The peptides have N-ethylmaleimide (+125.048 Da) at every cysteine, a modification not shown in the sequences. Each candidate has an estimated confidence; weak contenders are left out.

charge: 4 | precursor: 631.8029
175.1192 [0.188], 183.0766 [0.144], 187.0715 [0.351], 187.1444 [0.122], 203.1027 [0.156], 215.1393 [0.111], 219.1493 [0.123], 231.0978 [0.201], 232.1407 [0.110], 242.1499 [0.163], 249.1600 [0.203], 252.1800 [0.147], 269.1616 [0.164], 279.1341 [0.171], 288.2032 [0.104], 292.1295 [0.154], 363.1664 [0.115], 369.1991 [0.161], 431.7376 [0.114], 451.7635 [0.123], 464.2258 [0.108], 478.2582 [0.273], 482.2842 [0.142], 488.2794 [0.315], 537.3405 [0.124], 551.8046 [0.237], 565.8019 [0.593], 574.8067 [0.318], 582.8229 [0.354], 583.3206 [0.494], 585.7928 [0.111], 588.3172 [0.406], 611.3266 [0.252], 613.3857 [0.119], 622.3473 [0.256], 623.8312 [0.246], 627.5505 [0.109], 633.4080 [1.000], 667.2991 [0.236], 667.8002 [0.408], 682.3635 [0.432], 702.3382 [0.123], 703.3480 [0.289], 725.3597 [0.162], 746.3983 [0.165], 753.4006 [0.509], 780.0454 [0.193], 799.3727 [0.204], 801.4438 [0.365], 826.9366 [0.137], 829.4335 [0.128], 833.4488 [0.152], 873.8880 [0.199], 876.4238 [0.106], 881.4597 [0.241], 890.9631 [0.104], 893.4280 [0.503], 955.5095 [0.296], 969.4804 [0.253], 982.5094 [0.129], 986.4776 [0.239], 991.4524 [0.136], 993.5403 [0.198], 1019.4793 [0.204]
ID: GETEANAANHTGIEFTQAAELHGR
Estimated confidence: very likely, 90%
Could also be: -
Modified residues: none
Formula: C105H162N34O39
Precursor error: +3.4 ppm
Protein match: Acyl-coenzyme A oxidase (Acox57D-p, Q7K0I0)
Protein's organism: Drosophila melanogaster
Observed mass: 2523.182 Da
Order taken from the database: G1-E2, T3-E4, A5-F15
Assigned peaks:
175.1192 [0.188] = y_1, 183.0766 [0.144] = none, 187.0715 [0.351] = b_2, 187.1444 [0.122] = none, 203.1027 [0.156] = none, 215.1393 [0.111] = none, 219.1493 [0.123] = none, 231.0978 [0.201] = none, 232.1407 [0.110] = y_2, 242.1499 [0.163] = none, 249.1600 [0.203] = none, 252.1800 [0.147] = none, 269.1616 [0.164] = none, 279.1341 [0.171] = none, 288.2032 [0.104] = none, 292.1295 [0.154] = none, 363.1664 [0.115] = none, 369.1991 [0.161] = y_3, 431.7376 [0.114] = none, 451.7635 [0.123] = none, 464.2258 [0.108] = none, 478.2582 [0.273] = none, 482.2842 [0.142] = y_4, 488.2794 [0.315] = none, 537.3405 [0.124] = none, 551.8046 [0.237] = none, 565.8019 [0.593] = none, 574.8067 [0.318] = none, 582.8229 [0.354] = none, 583.3206 [0.494] = none, 585.7928 [0.111] = none, 588.3172 [0.406] = none, 611.3266 [0.252] = y_5, 613.3857 [0.119] = none, 622.3473 [0.256] = none, 623.8312 [0.246] = none, 627.5505 [0.109] = prec-NH3^4+, 633.4080 [1.000] = none, 667.2991 [0.236] = none, 667.8002 [0.408] = none, 682.3635 [0.432] = y_6, 702.3382 [0.123] = none, 703.3480 [0.289] = y_20^3+, 725.3597 [0.162] = none, 746.3983 [0.165] = none, 753.4006 [0.509] = y_7, 780.0454 [0.193] = y_22^3+, 799.3727 [0.204] = none, 801.4438 [0.365] = none, 826.9366 [0.137] = none, 829.4335 [0.128] = none, 833.4488 [0.152] = none, 873.8880 [0.199] = none, 876.4238 [0.106] = none, 881.4597 [0.241] = y_8, 890.9631 [0.104] = none, 893.4280 [0.503] = none, 955.5095 [0.296] = none, 969.4804 [0.253] = none, 982.5094 [0.129] = y_9, 986.4776 [0.239] = none, 991.4524 [0.136] = none, 993.5403 [0.198] = none, 1019.4793 [0.204] = none

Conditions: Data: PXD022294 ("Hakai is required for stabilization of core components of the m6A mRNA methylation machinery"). The sample was taken from Drosophila melanogaster. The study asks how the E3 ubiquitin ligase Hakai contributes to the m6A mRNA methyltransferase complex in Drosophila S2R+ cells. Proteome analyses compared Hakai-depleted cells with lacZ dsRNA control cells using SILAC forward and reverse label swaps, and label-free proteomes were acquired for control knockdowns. Sample conditions: strain: S2R+; material: cells; silac mix: Hakai knockdown (heavy) vs lacZ control knockdown (light), forward. Proteolysis was carried out with trypsin. Run on Q Exactive Plus, fragmented with HCD.